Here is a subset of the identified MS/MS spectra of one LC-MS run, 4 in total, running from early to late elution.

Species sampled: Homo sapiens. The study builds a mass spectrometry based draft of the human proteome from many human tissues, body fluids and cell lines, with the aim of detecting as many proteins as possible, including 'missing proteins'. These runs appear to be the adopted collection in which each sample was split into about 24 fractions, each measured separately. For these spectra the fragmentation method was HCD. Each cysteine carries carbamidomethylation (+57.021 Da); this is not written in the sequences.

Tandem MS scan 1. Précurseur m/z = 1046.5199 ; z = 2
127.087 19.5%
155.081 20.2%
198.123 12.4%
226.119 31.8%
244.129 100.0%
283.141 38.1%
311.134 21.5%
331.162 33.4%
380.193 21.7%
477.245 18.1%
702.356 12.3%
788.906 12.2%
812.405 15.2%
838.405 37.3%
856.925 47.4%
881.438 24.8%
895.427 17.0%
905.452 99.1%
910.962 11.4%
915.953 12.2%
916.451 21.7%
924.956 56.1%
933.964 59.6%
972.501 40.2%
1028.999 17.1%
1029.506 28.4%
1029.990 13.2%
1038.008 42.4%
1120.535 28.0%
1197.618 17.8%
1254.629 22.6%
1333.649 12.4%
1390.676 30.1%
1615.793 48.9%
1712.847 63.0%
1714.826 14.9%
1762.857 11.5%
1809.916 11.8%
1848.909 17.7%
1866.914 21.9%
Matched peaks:
y2	244.129
y3	331.162
y8	838.405
y9	895.427
y11	1120.535
y13	1333.649
y14	1390.676
y16	1615.793
y17	1712.847
y17++	856.925
y18++	905.452
y19	1866.914
y19++	933.964
b2	226.119
b3	283.141
b4	380.193
b5	477.245
b7	702.356
b10	972.501
b12	1197.618
b13	1254.629
b16++	788.906
b18++	881.438
b19	1848.909
b19++	924.956
b19-H2O++	915.953
b19-NH3++	916.451
a2	198.123
parent-NH3++	1038.008
internal-GP-CO	127.087
internal-GP	155.081
Candidate sequences:
1) PQGPPPQGGRPQGPPQGQSPQ: 0.99

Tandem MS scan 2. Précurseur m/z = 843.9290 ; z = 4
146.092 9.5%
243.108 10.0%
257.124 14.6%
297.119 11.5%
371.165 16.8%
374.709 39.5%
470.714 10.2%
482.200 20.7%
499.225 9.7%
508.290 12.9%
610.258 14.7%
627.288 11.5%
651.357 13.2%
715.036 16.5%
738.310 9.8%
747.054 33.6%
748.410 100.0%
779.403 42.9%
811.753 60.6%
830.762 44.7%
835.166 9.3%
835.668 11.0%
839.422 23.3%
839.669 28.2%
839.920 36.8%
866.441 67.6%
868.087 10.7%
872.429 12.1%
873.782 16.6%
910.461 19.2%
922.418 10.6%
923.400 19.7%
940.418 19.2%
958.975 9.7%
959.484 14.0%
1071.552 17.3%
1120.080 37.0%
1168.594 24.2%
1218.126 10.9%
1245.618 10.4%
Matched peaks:
y6	651.357
y7	748.410
y7++	374.709
y17++	866.441
y21++	1071.552
y22++	1120.080
y22+++	747.054
y23++	1168.594
y23+++	779.403
y24+++	811.753
y25+++	830.762
b2	257.124
b4	371.165
b5	499.225
b6	627.288
b9	940.418
b3-NH3	297.119
b5-NH3	482.200
b6-NH3	610.258
b7-NH3	738.310
b9-H2O	922.418
b9-NH3	923.400
parent-H2O++++	839.422
parent-NH3++++	839.669
internal-QGG	243.108
internal-PPQGK	508.290
parent-NH3++++ M+1	839.920
Candidate sequences:
1) QQGGQQQQGPPPPQGKPQGPPQQGGHPPPPQGR: 0.90

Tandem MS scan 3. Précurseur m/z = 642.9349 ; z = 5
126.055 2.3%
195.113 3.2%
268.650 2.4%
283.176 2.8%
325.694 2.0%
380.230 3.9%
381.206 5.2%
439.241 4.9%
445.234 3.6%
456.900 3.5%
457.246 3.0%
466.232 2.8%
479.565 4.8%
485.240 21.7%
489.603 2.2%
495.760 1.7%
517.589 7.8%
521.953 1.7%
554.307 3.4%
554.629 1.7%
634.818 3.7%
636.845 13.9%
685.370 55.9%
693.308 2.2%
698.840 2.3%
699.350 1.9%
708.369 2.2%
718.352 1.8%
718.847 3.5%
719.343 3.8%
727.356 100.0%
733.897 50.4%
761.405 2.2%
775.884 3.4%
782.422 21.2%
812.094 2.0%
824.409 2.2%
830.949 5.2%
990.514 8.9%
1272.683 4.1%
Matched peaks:
y10	990.514
y10++	495.760
y13	1272.683
y13++	636.845
y14++	685.370
y14+++	457.246
y15++	733.897
y15+++	489.603
y16++	782.422
y16+++	521.953
y17++	830.949
y17+++	554.307
b4	439.241
b5++	268.650
b7	761.405
b7++	381.206
b8++	445.234
b12++	634.818
b13++	698.840
b13+++	466.232
b14++	727.356
b14+++	485.240
b15++	775.884
b15+++	517.589
b16++	824.409
b14-H2O++	718.352
b14-NH3++	718.847
internal-PP	195.113
internal-PGK	283.176
internal-PPGK	380.230
b14-NH3++ M+1	719.343
Candidate sequences:
1) RPQGPPQQGGHQQGPPPPPPGKPQGPPPQGGR: 0.90

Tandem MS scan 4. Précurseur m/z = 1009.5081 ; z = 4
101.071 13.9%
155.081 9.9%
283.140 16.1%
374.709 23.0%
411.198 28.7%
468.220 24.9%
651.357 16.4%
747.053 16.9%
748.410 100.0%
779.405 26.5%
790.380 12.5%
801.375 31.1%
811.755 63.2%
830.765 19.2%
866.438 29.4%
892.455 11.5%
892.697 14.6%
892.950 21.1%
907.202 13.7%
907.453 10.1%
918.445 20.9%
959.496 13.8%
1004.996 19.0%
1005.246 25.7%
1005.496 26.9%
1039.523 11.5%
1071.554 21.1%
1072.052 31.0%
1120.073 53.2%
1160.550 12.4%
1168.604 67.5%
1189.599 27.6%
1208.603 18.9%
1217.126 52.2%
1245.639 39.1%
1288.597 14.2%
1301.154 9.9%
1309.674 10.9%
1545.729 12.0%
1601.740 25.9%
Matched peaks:
y6	651.357
y7	748.410
y7++	374.709
y17++	866.438
y21++	1071.554
y22++	1120.073
y22+++	747.053
y23++	1168.604
y23+++	779.405
y24++	1217.126
y24+++	811.755
y25++	1245.639
y25+++	830.765
y26++	1309.674
y31+++	1039.523
y35+++	1189.599
y36+++	1208.603
b2	155.081
b3	283.140
b4	411.198
b5	468.220
b8	790.380
b9	918.445
b12	1160.550
b13	1288.597
b16	1601.740
y26-NH3++	1301.154
parent-NH3++++	1004.996
Imm-Q	101.071
parent-NH3++++ M+1	1005.246
parent-NH3++++ M+2	1005.496
y21++ M+1	1072.052
Candidate sequences:
1) GPQQGPPQQGGQQQQGPPPPQGKPQGPPQQGGHPPPPQGR as its M+1 isotope: 0.90